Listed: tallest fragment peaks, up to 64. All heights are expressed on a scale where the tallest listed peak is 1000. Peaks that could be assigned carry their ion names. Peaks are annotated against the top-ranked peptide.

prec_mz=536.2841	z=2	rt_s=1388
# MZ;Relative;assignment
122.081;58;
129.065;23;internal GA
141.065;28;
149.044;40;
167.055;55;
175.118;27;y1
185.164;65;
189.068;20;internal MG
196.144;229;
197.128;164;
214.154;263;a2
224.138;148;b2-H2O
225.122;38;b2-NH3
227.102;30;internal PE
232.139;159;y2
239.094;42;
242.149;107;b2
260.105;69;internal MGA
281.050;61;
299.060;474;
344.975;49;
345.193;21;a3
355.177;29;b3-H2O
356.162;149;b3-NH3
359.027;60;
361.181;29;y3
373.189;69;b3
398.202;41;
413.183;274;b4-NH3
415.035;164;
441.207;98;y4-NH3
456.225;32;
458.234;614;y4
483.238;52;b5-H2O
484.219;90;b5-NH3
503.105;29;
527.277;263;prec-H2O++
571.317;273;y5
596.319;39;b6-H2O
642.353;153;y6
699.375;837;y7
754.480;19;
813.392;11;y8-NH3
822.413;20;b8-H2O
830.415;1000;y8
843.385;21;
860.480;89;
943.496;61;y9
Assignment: QLMGALPEGR (0.99)
Elemental formula: C45H78N14O14S | Calculated monoisotopic mass: 1070.5543 Da | Precursor error: -0.6 ppm | Bond coverage: 9 of 9 | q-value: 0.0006 | Species: Spironucleus salmonicida | Stretches of unproven order: none

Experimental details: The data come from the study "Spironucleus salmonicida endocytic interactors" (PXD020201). Organism of origin: Spironucleus salmonicida. Sample details: extract: native anti-HA co-immunoprecipitation eluate. Proteins were subjected to digestion with trypsin. Which instrument? Orbitrap Fusion Lumos.